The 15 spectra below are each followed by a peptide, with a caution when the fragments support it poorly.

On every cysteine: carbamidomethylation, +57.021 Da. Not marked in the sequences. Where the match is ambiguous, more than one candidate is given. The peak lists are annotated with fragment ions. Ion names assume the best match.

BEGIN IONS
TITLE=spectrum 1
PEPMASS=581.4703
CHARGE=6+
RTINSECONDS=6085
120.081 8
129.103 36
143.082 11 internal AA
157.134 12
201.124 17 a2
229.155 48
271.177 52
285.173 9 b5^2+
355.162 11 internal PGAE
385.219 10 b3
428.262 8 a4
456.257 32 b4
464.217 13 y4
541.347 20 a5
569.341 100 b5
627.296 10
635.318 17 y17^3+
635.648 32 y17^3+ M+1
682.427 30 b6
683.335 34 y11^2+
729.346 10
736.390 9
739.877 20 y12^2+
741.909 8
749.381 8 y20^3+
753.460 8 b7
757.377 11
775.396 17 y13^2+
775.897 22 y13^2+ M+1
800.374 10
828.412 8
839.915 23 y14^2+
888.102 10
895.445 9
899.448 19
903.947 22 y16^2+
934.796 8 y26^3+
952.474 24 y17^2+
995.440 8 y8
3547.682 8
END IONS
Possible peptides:
1. DIRALIAADDLAKDVPGAEALLEKHQEHKGEM (90%)
Mass error: -1.3 ppm | Share of listed intensity explained: 65% | Species: Trichoplusia ni | Neutral mass: 3482.778 Da | Order not shown by the fragments: D1-R3, A8-A12, K13-V15, G17-A18, L22-K24, H25-H28, K29-M32

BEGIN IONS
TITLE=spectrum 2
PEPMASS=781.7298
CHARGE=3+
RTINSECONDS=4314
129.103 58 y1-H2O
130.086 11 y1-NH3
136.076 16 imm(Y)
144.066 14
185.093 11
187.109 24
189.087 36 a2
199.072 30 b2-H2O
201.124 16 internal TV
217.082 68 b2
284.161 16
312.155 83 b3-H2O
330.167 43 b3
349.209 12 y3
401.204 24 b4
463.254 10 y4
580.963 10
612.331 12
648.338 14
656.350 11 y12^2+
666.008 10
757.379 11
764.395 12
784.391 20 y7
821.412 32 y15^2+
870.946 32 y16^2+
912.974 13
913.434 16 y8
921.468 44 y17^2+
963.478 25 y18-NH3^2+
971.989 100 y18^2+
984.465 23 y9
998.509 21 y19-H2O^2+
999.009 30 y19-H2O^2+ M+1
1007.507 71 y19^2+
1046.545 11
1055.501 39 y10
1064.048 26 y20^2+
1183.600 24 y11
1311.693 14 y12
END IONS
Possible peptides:
1. DTLATTVDNTKKAAESAYNTTK (99%)
Mass error: +3.2 ppm | Share of listed intensity explained: 86% | Species: Trichoplusia ni | Neutral mass: 2342.168 Da | Order not shown by the fragments: D1-T2, D8-T10, S16-Y18, T20-K22

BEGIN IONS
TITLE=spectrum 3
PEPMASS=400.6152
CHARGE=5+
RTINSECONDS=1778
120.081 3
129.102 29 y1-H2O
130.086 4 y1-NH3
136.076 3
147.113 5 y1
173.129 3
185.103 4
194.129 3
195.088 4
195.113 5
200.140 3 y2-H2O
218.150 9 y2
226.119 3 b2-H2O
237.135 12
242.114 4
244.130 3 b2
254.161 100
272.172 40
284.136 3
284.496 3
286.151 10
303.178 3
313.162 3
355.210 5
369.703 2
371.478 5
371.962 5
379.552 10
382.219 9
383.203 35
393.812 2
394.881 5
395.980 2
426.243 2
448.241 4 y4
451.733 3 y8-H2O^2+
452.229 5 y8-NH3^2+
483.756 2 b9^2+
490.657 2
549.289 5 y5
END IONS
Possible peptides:
1. DKAKEIGHSIQDKTTEAK (90%)
Mass error: +0.7 ppm | Share of listed intensity explained: 21% | Species: Trichoplusia ni | Neutral mass: 1998.040 Da | Order not shown by the fragments: D1-K2, A3-S9, I10-K13, T15-E16

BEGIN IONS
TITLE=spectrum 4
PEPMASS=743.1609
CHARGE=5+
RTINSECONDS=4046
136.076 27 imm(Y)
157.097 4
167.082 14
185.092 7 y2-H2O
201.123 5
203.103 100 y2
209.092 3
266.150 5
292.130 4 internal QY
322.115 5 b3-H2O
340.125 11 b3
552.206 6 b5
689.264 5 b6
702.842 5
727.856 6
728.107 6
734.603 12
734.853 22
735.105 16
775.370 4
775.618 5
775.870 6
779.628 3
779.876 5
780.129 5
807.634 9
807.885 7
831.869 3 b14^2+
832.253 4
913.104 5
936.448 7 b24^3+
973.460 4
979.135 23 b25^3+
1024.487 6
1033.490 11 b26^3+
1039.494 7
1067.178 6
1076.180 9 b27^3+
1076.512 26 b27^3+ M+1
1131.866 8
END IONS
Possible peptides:
1. DSHPDHPFTKEYHAKTNEFNRLAAQYQPSVPS (90%)
Mass error: +4.8 ppm | Share of listed intensity explained: 57% | Species: Trichoplusia ni | Neutral mass: 3710.768 Da | Order not shown by the fragments: D1-H3, P4-D5, P7-A14, K15-A24, P28-V30, P31-S32

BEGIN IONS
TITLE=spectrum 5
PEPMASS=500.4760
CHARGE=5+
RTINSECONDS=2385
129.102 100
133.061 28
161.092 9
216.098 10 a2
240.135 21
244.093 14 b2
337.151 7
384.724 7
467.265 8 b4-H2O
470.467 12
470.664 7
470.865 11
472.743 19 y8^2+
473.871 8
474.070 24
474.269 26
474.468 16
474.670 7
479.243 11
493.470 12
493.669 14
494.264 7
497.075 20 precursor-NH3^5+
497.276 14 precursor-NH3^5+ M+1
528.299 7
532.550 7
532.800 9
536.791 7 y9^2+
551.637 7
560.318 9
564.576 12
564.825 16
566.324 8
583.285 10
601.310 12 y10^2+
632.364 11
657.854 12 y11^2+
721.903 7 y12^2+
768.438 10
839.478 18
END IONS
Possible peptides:
1. DQKLDKTNIKIEKPDRVDQKS (90%)
Mass error: -2.6 ppm | Share of listed intensity explained: 21% | Species: Trichoplusia ni | Neutral mass: 2497.344 Da | Order not shown by the fragments: D1-Q2, K3-I9, P14-S21

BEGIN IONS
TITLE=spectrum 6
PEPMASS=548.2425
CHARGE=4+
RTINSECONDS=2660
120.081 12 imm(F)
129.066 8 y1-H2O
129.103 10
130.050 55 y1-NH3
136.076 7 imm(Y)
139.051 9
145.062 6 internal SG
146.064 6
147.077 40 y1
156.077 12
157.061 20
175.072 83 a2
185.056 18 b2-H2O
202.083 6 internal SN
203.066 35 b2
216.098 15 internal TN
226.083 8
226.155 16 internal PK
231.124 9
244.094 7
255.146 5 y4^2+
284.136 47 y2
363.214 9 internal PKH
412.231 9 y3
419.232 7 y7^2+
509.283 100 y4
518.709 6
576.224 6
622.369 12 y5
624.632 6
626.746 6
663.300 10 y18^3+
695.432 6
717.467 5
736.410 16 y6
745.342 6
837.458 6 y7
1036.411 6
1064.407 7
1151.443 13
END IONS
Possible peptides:
1. DSSGAFHGYSNDDTNLPKHQ (90%)
Mass error: -0.0 ppm | Share of listed intensity explained: 78% | Neutral mass: 2188.941 Da | Order not shown by the fragments: D1-S2, S3-D13

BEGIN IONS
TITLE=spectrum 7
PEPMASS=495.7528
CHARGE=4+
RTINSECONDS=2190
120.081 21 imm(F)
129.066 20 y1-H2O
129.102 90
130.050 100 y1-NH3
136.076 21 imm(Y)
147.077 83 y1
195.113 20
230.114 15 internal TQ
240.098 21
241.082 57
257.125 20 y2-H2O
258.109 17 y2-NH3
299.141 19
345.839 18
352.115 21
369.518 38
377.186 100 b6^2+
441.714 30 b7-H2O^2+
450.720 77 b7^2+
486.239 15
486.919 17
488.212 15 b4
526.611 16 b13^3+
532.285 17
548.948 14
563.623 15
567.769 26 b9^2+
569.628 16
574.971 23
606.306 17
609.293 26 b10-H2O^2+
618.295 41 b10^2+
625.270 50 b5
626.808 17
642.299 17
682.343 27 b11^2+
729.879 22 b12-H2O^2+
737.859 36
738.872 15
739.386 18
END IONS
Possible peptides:
1. DSREHKFYATKITQQQ (99%)
Mass error: -2.0 ppm | Share of listed intensity explained: 58% | Species: Trichoplusia ni | Neutral mass: 1978.982 Da | Order not shown by the fragments: D1-E4, Y8-A9, I12-T13

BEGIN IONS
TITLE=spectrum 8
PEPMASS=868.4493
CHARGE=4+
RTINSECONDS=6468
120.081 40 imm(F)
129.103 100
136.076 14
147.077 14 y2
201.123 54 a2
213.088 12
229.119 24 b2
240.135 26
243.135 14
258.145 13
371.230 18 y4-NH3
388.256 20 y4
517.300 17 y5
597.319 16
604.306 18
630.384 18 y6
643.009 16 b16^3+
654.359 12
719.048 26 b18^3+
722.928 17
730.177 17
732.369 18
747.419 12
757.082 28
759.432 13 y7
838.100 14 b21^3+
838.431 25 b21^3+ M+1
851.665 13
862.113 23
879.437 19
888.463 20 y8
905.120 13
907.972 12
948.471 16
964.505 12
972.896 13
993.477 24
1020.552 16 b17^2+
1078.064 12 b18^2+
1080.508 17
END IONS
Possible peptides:
1. DICKEIESHFGKKIQLLDIEDAEEIEKIGA (90%)
Mass error: +0.9 ppm | Share of listed intensity explained: 42% | Species: Trichoplusia ni | Neutral mass: 3469.768 Da | Order not shown by the fragments: D1-I2, C3-L16, I19-D21, K27-I28, G29-A30

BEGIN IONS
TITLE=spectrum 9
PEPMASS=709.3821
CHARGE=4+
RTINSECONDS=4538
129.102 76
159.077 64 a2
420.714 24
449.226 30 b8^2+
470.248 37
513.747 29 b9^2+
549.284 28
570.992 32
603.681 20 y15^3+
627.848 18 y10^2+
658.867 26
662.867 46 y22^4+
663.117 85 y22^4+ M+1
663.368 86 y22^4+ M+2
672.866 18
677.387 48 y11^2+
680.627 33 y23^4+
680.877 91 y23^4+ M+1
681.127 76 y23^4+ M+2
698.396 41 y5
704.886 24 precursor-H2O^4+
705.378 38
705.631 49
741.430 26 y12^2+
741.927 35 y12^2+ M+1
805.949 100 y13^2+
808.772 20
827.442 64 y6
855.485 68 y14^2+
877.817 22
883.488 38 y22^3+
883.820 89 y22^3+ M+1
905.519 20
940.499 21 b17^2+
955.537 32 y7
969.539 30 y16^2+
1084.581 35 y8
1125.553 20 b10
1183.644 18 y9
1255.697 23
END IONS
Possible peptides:
1. DAPKRDVDEVVEKVAVEKEKRTFF (99%)
Mass error: +0.7 ppm | Share of listed intensity explained: 75% | Species: Trichoplusia ni | Neutral mass: 2833.499 Da | Order not shown by the fragments: P3-D8, K20-F24

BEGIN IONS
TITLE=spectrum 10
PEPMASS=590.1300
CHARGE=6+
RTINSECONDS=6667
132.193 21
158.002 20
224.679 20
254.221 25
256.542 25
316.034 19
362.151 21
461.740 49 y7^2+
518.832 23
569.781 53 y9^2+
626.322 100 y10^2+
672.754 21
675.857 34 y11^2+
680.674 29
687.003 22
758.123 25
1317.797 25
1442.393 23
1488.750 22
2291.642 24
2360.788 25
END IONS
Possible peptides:
1. DRQGDWNTRTKITQDLEQVITDGLRRYEE (60%)
Neutral mass: 3534.736 Da

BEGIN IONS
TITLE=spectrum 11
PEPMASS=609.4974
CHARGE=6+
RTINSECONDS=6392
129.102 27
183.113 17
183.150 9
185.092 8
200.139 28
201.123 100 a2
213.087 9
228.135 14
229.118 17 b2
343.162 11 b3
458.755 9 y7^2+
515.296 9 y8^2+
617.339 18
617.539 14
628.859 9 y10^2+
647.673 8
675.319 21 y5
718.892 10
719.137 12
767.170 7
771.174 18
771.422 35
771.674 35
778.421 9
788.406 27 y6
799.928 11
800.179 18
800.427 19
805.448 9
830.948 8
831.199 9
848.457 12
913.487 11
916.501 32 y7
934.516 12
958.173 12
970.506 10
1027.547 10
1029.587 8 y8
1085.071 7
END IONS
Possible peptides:
1. DLNLDPLSNKEAVKRIVTGGCDNLIKIWREQG (60%)
Neutral mass: 3650.941 Da

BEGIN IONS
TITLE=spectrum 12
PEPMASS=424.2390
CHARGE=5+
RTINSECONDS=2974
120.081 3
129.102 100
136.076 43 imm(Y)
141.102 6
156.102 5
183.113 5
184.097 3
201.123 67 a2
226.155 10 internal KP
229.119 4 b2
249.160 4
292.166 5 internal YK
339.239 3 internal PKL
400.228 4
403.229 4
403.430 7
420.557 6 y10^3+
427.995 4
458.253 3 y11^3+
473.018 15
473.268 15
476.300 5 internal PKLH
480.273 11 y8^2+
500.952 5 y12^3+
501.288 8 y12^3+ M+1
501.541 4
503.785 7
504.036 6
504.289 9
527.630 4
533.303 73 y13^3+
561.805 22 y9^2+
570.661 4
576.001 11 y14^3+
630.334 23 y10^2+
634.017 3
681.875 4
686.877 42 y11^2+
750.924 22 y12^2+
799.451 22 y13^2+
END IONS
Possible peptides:
1. DLYKPKLHYLSRRNNIS (99%)
Mass error: +2.1 ppm | Share of listed intensity explained: 64% | Species: Trichoplusia ni | Neutral mass: 2116.159 Da | Order not shown by the fragments: D1-L2, L10-S17

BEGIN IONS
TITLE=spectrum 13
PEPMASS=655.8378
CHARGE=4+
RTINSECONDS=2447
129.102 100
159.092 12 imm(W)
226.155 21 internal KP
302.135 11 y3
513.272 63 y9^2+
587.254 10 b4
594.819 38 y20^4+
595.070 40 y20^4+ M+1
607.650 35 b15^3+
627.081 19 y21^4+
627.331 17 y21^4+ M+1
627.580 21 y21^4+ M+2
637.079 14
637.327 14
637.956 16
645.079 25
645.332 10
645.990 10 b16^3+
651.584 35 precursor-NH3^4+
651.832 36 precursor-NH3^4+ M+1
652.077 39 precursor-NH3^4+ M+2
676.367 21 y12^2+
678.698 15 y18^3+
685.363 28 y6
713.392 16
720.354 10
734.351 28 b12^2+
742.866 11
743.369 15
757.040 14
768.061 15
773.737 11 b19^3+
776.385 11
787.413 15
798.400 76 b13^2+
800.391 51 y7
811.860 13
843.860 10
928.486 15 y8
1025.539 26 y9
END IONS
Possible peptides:
1. DEWRPAERQTPTKPKDNLRPEG (90%)
Mass error: +2.6 ppm | Share of listed intensity explained: 69% | Species: Trichoplusia ni | Neutral mass: 2619.322 Da | Order not shown by the fragments: W3-R4, P5-T10, P11-T12, N17-R19, P20-G22

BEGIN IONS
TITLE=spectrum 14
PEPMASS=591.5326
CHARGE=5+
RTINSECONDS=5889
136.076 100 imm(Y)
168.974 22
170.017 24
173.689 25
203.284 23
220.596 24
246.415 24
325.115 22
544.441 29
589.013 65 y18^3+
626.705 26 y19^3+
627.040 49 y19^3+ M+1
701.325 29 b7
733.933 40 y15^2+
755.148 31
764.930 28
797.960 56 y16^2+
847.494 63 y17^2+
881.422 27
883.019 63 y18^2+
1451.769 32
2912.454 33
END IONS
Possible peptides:
1. DNTGAKNLYVIAVQGIKGRLNRLPAAGSG (60%)
Neutral mass: 2952.627 Da

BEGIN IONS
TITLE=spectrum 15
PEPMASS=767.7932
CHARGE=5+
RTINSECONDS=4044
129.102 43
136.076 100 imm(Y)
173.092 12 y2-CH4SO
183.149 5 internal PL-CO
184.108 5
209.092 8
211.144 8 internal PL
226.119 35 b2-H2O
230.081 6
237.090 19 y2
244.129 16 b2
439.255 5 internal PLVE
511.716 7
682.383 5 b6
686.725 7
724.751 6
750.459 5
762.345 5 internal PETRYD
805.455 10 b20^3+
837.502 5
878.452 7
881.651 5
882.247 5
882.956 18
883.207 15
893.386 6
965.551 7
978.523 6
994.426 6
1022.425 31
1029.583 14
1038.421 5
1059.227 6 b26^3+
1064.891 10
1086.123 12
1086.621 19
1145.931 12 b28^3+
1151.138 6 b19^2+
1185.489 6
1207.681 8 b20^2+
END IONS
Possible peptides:
1. DKPLVEPIKHKKFQVQEQQLPETRYDMEYM[Oxidation]A (55%)
Neutral mass: 3833.930 Da

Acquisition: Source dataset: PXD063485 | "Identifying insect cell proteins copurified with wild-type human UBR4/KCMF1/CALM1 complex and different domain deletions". The specimen is from Trichoplusia ni. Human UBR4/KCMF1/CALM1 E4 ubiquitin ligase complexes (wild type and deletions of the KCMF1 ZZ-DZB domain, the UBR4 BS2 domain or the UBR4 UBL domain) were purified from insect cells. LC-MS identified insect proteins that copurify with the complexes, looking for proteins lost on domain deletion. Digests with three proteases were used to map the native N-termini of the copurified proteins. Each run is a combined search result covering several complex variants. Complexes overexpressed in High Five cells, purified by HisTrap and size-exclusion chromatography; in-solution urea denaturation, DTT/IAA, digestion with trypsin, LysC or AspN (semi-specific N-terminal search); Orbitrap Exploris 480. The sample: strain: High Five cells; material: purified recombinant human UBR4/KCMF1/CALM1 complex with copurified insect proteins; extract: HisTrap affinity and size-exclusion purification. Proteolytic enzyme: Asp-N. These are HCD spectra acquired on Orbitrap Exploris 480.